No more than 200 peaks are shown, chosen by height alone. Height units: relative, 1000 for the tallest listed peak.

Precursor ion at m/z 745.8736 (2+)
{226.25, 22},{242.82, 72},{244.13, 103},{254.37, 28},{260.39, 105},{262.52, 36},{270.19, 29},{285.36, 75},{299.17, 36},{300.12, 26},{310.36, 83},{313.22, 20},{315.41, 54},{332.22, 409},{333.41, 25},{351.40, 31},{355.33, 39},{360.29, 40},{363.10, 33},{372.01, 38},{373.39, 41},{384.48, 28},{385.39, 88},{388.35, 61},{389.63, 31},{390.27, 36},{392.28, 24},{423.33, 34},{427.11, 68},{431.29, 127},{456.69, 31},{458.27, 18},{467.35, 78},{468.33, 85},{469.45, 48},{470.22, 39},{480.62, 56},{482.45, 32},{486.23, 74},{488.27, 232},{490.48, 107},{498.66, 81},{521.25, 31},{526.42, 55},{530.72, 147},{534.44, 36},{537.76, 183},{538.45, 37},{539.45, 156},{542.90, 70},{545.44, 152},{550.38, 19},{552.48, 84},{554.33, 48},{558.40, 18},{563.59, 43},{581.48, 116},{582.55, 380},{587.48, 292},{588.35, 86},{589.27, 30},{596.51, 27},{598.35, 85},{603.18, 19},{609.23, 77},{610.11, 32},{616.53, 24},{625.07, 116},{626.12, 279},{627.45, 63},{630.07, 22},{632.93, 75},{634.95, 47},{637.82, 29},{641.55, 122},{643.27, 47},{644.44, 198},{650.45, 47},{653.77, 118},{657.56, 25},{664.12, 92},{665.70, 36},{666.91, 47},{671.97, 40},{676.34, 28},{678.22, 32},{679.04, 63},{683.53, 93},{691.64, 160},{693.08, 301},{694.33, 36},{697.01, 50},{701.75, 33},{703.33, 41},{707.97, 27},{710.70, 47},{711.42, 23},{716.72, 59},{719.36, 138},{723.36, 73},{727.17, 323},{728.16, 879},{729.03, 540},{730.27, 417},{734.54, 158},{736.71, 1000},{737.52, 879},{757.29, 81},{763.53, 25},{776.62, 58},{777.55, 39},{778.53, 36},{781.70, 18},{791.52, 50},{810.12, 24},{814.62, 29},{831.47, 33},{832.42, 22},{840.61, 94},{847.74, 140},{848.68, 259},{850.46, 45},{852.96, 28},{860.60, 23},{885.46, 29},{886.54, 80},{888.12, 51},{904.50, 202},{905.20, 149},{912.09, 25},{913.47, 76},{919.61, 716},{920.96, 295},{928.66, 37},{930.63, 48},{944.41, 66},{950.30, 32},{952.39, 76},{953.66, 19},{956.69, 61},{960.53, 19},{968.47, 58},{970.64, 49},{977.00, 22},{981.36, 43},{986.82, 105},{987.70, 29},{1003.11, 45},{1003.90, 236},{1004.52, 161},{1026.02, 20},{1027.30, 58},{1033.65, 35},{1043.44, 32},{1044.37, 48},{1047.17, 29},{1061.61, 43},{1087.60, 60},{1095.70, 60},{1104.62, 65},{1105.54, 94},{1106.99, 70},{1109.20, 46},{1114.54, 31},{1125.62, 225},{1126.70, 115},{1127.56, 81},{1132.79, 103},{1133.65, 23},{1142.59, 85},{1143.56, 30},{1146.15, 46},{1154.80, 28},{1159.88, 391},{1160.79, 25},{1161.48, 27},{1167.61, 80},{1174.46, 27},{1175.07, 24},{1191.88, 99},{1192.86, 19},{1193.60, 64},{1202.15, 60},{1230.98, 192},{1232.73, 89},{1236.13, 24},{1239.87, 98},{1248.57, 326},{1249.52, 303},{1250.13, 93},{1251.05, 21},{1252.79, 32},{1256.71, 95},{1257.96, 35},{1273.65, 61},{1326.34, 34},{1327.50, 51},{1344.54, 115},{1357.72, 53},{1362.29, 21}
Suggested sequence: (+57.02)-ANGSGQANFVGVNAK
ID confidence: 70%
Precursor neutral mass: 1489.733 Da
Ion assignments:
y3 332.22
y4 431.29
y5 488.27
y6 587.48
y7 734.54
y8 848.68
y9 919.61
y11 1104.62
y12 1191.88
y13 1248.57
y13++ 625.07
b8 757.29
b9 904.50
b12 1159.88
b13 1273.65
b14 1344.54
b2-NH3 226.25
b6-H2O 554.33
b9-H2O 886.54
b12-NH3 1142.59
b13-NH3 1256.71
precursor-H2O++ 736.71
y6 iso1 588.35
b12-NH3 iso1 1143.56
b12 iso1 1160.79
y12 iso1 1192.86
y13 iso1 1249.52

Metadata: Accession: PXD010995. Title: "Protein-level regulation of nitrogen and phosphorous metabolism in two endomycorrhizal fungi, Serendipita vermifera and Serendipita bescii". The sample under study is from Serendipita vermifera MAFF 305830. The sample: method: 2D LC-MS/MS, LTQ Orbitrap. The enzyme used for digestion was trypsin. The fragment scans are low resolution (about ±0.5 m/z).